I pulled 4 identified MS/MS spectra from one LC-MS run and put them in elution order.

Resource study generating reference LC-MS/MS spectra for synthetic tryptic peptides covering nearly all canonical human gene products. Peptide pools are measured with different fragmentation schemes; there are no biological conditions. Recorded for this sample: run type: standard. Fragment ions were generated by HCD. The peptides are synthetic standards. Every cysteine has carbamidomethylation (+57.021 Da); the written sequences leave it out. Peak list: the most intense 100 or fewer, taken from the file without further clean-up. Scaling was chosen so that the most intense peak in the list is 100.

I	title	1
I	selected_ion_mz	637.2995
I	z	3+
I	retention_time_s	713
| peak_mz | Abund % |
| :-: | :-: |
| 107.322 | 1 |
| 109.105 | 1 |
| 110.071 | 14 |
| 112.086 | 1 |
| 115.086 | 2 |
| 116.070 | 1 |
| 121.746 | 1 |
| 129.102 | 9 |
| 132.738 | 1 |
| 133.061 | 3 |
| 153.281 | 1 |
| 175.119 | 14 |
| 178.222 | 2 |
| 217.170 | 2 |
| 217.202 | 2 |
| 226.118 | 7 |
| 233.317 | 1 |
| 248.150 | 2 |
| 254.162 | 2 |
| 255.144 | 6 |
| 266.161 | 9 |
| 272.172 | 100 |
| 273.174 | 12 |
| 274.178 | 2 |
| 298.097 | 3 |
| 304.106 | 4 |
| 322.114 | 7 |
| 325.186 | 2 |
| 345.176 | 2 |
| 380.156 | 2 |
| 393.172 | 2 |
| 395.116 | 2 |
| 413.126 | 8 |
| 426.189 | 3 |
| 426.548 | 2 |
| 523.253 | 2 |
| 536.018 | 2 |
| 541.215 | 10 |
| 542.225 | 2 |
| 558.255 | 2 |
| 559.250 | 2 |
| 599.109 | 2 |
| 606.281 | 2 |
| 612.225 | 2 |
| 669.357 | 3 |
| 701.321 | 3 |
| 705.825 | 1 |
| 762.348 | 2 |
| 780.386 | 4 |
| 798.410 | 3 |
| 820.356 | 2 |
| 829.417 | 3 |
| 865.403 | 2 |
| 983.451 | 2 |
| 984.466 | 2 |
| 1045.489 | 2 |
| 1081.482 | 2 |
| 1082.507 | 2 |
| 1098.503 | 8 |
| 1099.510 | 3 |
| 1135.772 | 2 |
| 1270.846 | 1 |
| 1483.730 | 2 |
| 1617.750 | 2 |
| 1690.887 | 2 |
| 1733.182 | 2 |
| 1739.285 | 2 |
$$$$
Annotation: 175.12 = y1, 272.17 = y2, 701.32 = y6, 829.42 = y7, 1045.49 = y9, 523.25 = y9(2+), 413.13 = b3, 541.22 = b4, 865.40 = b7, 1081.48 = b9, 762.35 = b13(2+), 254.16 = y2-H2O, 255.14 = y2-NH3, 395.12 = b3-H2O, 226.12 = internal-PQ, 266.16 = internal-HK, 298.10 = internal-CH, 325.19 = internal-PQV, 345.18 = internal-TDK, 426.19 = internal-CHK, 669.36 = internal-PQVTDK, 110.07 = immonium H, 112.09 = immonium R-NH3, 273.17 = y2+i, 274.18 = y2+2i
Proposed peptide: DCHKPQVTDKEANDPR (99%)
Backbone bonds with an ion: 8 of 15
Residues the ladder does not order: D1-H3, P5-V7, T8-D9, E11-N13

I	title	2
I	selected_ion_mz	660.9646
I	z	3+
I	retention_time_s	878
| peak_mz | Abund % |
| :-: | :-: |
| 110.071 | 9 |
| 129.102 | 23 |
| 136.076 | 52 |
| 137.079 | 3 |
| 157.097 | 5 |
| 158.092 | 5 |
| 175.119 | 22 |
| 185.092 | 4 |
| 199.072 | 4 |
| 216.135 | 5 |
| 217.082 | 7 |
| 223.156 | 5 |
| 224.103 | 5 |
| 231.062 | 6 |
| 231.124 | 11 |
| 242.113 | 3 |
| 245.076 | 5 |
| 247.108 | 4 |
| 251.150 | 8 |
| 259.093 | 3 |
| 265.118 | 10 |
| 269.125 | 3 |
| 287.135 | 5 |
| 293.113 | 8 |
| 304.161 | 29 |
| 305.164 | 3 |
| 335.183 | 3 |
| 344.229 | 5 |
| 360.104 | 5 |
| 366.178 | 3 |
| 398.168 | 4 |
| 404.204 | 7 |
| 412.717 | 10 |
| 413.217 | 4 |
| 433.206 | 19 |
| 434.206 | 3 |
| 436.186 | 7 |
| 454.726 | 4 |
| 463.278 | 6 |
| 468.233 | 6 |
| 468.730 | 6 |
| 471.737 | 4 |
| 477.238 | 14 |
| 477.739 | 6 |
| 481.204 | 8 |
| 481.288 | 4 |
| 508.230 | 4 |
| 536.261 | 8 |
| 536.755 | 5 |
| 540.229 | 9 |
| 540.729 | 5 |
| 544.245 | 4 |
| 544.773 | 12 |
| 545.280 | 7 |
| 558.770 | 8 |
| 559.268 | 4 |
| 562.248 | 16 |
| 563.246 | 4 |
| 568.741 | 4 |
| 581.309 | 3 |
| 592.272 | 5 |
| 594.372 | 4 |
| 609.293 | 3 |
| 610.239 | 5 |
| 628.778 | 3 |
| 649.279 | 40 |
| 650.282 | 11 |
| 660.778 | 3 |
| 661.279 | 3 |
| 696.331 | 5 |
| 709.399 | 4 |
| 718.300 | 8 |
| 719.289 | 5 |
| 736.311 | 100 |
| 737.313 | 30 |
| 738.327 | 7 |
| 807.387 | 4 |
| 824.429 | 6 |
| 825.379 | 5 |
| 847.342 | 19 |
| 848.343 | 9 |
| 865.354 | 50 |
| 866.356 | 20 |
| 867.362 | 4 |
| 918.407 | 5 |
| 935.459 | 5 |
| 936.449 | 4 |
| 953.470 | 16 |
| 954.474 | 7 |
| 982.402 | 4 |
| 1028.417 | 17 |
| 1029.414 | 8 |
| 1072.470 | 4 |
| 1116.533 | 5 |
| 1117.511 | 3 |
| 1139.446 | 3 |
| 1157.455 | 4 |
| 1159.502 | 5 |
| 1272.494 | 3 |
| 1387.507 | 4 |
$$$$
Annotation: 175.12 = y1, 304.16 = y2, 433.21 = y3, 562.25 = y4, 649.28 = y5, 736.31 = y6, 865.35 = y7, 1028.42 = y8, 1157.46 = y9, 1272.49 = y10, 1387.51 = y11, 216.14 = b2, 344.23 = b3, 481.29 = b4, 594.37 = b5, 709.40 = b6, 824.43 = b7, 412.72 = b7(2+), 953.47 = b8, 477.24 = b8(2+), 1116.53 = b9, 558.77 = b9(2+), 158.09 = y1-NH3, 287.14 = y2-NH3, 718.30 = y6-H2O, 719.29 = y6-NH3, 847.34 = y7-H2O, 1139.45 = y9-H2O, 463.28 = b4-H2O, 404.20 = b7-NH3(2+), 935.46 = b8-H2O, 936.45 = b8-NH3, 468.23 = b8-H2O(2+), 199.07 = internal-ES-H2O, 217.08 = internal-ES, 223.16 = internal-HL-CO, 231.06 = internal-DD, 245.08 = internal-DE, 251.15 = internal-HL, 259.09 = internal-EE, 265.12 = internal-EY-CO, 293.11 = internal-EY, 360.10 = internal-DDE, 366.18 = internal-HLD, 481.20 = internal-HLDD, 110.07 = immonium H, 136.08 = immonium Y, 137.08 = immonium Y+i, 305.16 = y2+i, 413.22 = b7(2+)+i, 434.21 = y3+i, 477.74 = b8(2+)+i, 559.27 = b9(2+)+i, 563.25 = y4+i, 650.28 = y5+i, 737.31 = y6+i, 848.34 = y7-H2O+i, 866.36 = y7+i, 867.36 = y7+2i, 954.47 = b8+i, 1029.41 = y8+i
Proposed peptide: KSKHLDDEYESSEEER (99%)
Backbone bonds with an ion: 14 of 15
Residues the ladder does not order: K1-S2

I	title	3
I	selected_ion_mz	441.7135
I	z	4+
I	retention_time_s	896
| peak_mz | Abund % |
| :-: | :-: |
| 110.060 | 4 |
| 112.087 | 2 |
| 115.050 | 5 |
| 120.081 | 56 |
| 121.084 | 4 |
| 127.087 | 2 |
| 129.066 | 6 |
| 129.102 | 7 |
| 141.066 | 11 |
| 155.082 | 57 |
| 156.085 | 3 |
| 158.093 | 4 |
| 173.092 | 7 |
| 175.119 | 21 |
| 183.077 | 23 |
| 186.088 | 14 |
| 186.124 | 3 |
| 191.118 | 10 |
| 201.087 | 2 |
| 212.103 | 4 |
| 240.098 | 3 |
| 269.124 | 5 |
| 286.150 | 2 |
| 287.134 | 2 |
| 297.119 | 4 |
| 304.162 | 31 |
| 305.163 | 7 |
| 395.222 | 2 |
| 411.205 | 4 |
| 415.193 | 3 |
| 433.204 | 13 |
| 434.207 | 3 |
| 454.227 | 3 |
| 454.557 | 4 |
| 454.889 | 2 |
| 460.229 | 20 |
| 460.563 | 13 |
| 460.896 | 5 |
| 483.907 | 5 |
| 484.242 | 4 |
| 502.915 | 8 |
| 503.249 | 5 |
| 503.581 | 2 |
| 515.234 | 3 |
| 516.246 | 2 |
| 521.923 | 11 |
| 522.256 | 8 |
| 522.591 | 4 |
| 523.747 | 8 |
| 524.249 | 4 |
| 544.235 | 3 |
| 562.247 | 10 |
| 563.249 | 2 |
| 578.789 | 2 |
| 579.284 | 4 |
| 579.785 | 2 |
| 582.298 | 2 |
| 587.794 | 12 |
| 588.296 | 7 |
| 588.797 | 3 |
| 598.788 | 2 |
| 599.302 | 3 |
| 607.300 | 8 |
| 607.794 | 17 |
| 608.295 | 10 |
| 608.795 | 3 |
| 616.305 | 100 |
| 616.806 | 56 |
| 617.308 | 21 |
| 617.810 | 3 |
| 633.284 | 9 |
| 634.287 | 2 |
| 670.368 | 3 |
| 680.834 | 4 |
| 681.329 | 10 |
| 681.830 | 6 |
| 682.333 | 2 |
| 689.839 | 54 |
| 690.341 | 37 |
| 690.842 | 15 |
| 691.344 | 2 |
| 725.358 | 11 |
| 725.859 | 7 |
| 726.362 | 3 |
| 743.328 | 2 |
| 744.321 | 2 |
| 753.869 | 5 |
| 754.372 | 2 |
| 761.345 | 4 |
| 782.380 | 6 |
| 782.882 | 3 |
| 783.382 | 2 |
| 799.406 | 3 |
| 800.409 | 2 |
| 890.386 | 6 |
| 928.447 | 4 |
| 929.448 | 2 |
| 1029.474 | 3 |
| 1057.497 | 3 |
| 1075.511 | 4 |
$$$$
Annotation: 175.12 = y1, 304.16 = y2, 433.20 = y3, 562.25 = y4, 633.28 = y5, 761.35 = y6, 890.39 = y7, 523.75 = y8(2+), 587.79 = y9(2+), 616.31 = y10(2+), 411.21 = y10(3+), 689.84 = y11(2+), 460.23 = y11(3+), 725.36 = y12(2+), 483.91 = y12(3+), 753.87 = y13(2+), 502.92 = y13(3+), 782.38 = y14(2+), 521.92 = y14(3+), 201.09 = b2, 158.09 = y1-NH3, 286.15 = y2-H2O, 287.13 = y2-NH3, 415.19 = y3-H2O, 544.24 = y4-H2O, 743.33 = y6-H2O, 744.32 = y6-NH3, 578.79 = y9-H2O(2+), 579.28 = y9-NH3(2+), 607.30 = y10-H2O(2+), 607.79 = y10-NH3(2+), 680.83 = y11-H2O(2+), 681.33 = y11-NH3(2+), 183.08 = b2-H2O, 240.10 = b3-H2O, 297.12 = b4-H2O, 173.09 = a2, 115.05 = internal-GG, 129.07 = internal-AG, 186.09 = internal-AGG, 186.12 = internal-GK, 112.09 = immonium R-NH3, 120.08 = immonium F, 121.08 = immonium F+i, 305.16 = y2+i, 434.21 = y3+i, 460.56 = y11(3+)+i, 460.90 = y11(3+)+2i, 484.24 = y12(3+)+i, 503.25 = y13(3+)+i, 503.58 = y13(3+)+2i, 522.26 = y14(3+)+i, 522.59 = y14(3+)+2i, 524.25 = y8(2+)+i, 563.25 = y4+i, 579.79 = y9-NH3(2+)+i, 588.30 = y9(2+)+i, 588.80 = y9(2+)+2i, 608.30 = y10-NH3(2+)+i, 608.80 = y10-NH3(2+)+2i, 616.81 = y10(2+)+i, 617.31 = y10(2+)+2i, 617.81 = y10(2+)+3i, 634.29 = y5+i, 681.83 = y11-NH3(2+)+i, 682.33 = y11-NH3(2+)+2i, 690.34 = y11(2+)+i, 690.84 = y11(2+)+2i, 691.34 = y11(2+)+3i, 725.86 = y12(2+)+i, 726.36 = y12(2+)+2i, 754.37 = y13(2+)+i, 782.88 = y14(2+)+i, 783.38 = y14(2+)+2i
Proposed peptide: EAGGAFGKREQAEEER (99%)
Backbone bonds with an ion: 14 of 15
Residues the ladder does not order: E1-A2

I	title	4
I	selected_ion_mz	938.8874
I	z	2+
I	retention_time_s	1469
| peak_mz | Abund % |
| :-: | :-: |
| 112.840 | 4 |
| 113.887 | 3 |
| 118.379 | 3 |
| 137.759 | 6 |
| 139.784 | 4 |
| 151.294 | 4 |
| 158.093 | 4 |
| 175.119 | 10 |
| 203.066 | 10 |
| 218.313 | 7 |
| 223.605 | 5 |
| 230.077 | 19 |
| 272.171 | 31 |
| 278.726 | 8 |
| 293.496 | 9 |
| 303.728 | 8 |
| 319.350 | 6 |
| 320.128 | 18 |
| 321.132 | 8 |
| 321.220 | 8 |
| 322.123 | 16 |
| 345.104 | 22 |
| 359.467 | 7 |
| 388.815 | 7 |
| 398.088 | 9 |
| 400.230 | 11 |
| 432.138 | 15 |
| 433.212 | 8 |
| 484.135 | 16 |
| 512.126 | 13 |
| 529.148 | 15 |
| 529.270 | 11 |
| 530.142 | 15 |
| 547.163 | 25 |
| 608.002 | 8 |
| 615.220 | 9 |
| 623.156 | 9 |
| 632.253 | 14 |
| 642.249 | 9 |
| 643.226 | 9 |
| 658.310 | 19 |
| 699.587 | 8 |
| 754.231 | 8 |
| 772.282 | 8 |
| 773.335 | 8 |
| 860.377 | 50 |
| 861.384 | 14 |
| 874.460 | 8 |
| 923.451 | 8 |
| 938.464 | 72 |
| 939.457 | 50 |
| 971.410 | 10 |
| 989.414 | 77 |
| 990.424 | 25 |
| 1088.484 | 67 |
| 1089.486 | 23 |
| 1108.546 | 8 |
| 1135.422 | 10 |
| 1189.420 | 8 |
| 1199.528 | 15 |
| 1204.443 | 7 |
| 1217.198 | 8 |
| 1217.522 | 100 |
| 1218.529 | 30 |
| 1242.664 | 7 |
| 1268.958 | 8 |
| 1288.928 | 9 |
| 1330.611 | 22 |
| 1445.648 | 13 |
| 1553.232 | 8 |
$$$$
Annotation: 175.12 = y1, 272.17 = y2, 400.23 = y3, 529.27 = y4, 658.31 = y5, 773.34 = y6, 860.38 = y7, 989.41 = y8, 1088.48 = y9, 1217.52 = y10, 1330.61 = y11, 1445.65 = y12, 203.07 = b2, 432.14 = b4, 547.16 = b5, 158.09 = y1-NH3, 971.41 = y8-H2O, 1199.53 = y10-H2O, 529.15 = b5-H2O, 530.14 = b5-NH3, 643.23 = b6-NH3, 230.08 = internal-DN, 345.10 = internal-DND, 861.38 = y7+i, 990.42 = y8+i, 1089.49 = y9+i, 1218.53 = y10+i
Proposed peptide: SDNDDIEVESDEEQPR (99%)
Backbone bonds with an ion: 13 of 15
Residues the ladder does not order: S1-D2, N3-D4